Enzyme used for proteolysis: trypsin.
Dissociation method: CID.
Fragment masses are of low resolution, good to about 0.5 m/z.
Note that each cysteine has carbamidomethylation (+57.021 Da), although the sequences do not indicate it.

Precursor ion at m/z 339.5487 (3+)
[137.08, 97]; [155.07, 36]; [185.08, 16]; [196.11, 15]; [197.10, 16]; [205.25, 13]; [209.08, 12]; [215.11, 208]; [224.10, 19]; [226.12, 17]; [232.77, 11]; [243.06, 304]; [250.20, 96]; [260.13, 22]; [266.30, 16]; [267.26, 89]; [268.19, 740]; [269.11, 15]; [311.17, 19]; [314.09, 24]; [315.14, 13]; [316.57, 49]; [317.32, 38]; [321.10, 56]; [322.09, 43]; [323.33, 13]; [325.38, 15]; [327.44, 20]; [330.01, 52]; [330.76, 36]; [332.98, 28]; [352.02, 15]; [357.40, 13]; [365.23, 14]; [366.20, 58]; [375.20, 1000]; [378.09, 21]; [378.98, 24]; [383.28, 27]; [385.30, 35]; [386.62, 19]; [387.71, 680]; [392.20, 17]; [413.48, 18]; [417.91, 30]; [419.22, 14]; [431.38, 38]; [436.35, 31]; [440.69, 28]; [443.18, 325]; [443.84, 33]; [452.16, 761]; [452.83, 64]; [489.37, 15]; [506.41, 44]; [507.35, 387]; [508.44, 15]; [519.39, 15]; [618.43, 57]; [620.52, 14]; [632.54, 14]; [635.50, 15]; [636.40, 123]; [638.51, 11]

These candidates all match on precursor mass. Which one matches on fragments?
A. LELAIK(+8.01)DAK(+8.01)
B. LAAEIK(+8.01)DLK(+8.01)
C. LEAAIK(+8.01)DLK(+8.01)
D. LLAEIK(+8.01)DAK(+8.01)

The answer is C.

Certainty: near certain
Fragment annotation: 155.07: y(1), 268.19: y(2), 383.28: y(3), 260.13: y(4)++, 387.71: y(7)++, 452.16: y(8)++, 243.06: b(2), 314.09: b(3), 385.30: b(4), 375.20: b(7)++, 137.08: y(1)-H2O, 215.11: a(2)